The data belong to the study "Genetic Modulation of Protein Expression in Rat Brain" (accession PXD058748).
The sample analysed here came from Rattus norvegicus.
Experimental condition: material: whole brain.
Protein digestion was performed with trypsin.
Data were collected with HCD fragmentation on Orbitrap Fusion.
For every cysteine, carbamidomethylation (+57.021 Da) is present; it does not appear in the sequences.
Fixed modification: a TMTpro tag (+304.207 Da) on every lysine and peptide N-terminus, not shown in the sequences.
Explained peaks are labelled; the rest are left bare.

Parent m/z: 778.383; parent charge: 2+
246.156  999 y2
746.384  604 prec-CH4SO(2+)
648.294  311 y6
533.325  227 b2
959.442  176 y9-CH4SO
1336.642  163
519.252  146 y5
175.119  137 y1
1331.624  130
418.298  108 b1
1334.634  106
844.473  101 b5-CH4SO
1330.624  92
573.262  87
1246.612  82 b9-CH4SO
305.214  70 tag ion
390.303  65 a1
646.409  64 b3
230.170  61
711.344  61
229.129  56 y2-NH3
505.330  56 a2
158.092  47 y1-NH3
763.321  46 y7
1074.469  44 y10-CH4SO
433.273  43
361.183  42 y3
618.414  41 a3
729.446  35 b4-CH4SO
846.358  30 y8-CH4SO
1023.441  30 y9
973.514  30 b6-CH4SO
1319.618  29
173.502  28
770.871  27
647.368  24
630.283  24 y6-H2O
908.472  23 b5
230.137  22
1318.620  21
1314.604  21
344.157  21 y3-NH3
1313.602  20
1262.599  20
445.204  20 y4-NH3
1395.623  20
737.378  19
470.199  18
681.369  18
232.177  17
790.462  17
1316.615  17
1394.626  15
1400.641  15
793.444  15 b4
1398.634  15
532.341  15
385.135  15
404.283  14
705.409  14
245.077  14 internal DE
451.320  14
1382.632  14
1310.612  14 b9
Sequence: LDLM(+15.99)DEGTDAR
Match probability: 99%
Chemical formula: C57[13C]7H107N15[15N]2O25S
Theoretical neutral mass: 1554.7520 Da
Bonds covered: 9 of 10
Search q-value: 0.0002
Neutral mass: 1554.751 Da